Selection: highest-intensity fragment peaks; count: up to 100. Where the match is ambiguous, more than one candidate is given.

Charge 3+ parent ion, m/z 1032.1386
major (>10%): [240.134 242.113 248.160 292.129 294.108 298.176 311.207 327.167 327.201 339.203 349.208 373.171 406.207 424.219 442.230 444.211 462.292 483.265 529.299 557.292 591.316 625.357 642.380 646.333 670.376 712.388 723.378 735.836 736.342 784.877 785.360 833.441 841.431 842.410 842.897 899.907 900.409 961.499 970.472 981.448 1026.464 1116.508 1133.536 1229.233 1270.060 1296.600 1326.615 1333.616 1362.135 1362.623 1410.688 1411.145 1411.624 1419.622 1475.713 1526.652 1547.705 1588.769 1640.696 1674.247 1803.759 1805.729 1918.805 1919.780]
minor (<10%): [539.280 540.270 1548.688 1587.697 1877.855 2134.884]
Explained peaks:
240.134  b2-H2O
248.160  y2
292.129  int. YQ
349.208  y3
373.171  b3
444.211  b4
462.292  y4
529.299  a5
539.280  b5-H2O
540.270  b5-NH3
557.292  b5
625.357  y5
642.380  a6
646.333  b11^2
670.376  b6
712.388  y6
784.877  b13^2
833.441  b7
841.431  y7
899.907  b15^2
900.409  b15^2 iso1
961.499  b8
970.472  y8
981.448  b16^2
1026.464  p-NH3^3
1116.508  y9-NH3
1133.536  y9
1296.600  y10
1411.624  y11
1526.652  y12
1547.705  p^2
1640.696  y13
1803.759  y14
Likeliest peptide: KEDALLYQSKDYNDDYYEESYLTTK [very strong, 99%]
Formula: C138H200N30O51
Theoretical neutral mass: 3093.3979 Da
Error: -1.3 ppm
Matched intensity: 56%
Backbone bonds with an ion: 19 of 24

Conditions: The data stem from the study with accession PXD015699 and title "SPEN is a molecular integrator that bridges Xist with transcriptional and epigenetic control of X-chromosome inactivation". Sample species: Mus musculus. Sample details: material: nuclear extract; extract: GFP-trap immunoprecipitate. Digestion protease: trypsin. Spectra were recorded on Q Exactive HF-X using HCD fragmentation.